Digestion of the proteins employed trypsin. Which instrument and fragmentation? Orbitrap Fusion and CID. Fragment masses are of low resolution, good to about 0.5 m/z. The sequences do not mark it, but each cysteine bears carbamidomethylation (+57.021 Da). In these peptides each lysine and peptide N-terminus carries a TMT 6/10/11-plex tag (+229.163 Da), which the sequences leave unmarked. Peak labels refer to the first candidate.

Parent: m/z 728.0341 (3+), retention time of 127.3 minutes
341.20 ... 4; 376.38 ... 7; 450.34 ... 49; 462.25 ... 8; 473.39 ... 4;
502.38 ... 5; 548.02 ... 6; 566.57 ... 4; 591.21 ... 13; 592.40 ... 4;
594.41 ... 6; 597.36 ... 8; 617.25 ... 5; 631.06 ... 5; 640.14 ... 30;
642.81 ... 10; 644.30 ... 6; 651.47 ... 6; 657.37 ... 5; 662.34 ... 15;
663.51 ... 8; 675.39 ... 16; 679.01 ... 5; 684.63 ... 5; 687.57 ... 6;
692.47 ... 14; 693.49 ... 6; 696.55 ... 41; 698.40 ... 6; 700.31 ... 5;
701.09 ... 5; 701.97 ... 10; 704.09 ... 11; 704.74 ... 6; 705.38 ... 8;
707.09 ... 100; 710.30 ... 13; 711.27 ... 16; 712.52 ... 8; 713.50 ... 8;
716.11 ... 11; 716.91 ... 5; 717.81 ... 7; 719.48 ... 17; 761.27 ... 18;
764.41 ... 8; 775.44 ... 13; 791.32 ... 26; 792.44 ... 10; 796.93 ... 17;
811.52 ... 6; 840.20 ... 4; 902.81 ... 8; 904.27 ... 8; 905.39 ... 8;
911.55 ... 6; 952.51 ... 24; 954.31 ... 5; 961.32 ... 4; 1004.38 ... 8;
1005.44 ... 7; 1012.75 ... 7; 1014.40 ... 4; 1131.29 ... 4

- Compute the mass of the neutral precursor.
  First m/z − 1.00728, then × 3: 2181.080 Da.

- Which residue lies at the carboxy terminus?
  That is arginine (R).

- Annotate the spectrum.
  462.25: y4, 591.21: y5, 662.34: y6, 775.44: y7, 904.27: y8, 696.55: y12^2+, 791.32: b5, 640.14: b9^2+, 704.09: b10^2+, 1004.38: b16^2+, 592.40: y5 isotope, 663.51: y6 isotope, 792.44: b5 isotope

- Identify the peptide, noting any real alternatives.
  LTAEM[Oxidation]PDQFEIAETVSR
Estimated probability: 0.99
Lower-ranked matches: none close

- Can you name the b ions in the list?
  b5, b9, b10 and b16.

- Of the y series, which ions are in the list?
  y4, y5, y6, y7, y8 and y12.

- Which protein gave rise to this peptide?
  Tight junction protein ZO-3 (TJP3, O95049), residues 635 to 651.

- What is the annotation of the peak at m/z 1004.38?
  Ion b16^2+ is the peak at m/z 1004.38: the first 16 residues (LTAEMPDQFEIAETVS), charge 2+.